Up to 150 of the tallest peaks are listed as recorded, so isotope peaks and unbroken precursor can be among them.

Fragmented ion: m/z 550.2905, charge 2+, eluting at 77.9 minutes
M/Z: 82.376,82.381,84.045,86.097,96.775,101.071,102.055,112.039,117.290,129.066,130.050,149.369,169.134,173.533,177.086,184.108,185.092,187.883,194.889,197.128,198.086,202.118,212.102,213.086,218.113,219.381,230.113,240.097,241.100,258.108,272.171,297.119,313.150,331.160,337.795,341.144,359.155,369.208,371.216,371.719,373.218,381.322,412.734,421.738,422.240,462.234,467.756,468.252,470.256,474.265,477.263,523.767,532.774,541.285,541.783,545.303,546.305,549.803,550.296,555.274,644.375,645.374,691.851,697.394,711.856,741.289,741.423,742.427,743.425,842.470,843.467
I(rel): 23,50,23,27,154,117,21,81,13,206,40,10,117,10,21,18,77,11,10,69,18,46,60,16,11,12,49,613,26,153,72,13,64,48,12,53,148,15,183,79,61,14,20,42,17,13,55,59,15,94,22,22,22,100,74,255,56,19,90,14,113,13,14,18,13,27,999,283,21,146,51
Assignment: [+42.0106]-SQTPVATTPR (prob. 0.99)
Precursor error: -0.4 ppm
Cleavages seen: 8 of 9
Measured neutral mass: 1098.566 Da
Annotation: y7 741.423 | b2-H2O 240.097 | y7 iso1 742.427 | y5 545.303 | y7++ 371.216 | b2 258.108 | b3 359.155 | y8 842.470 | imm Q 101.071 | int. PV-CO 169.134 | y6 644.375 | parent-H2O++ 541.285 | y4 474.265 | y7++ iso1 371.719 | parent-H2O++ iso1 541.783 | y2 272.171 | int. PV 197.128 | y3 373.218 | y5 iso1 546.305 | b3-H2O 341.144 | y8 iso1 843.467 | a2 230.113 | a3 331.160 | y8++ 421.738 | b1 130.050 | b2-H2O iso1 241.100 | imm Q-NH3 84.045 | a1 102.055 | y7 iso2 743.425 | y8-H2O++ 412.734 | y8++ iso1 422.240 | int. PVATT 470.256 | b5 555.274 | y6 iso1 645.374

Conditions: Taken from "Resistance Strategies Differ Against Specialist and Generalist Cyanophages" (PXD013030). Conditions of this sample: organism: Synechococcus; treatment: cyanophage infection. Digestion protease: trypsin. Acquisition details: instrument Q Exactive, fragmentation HCD.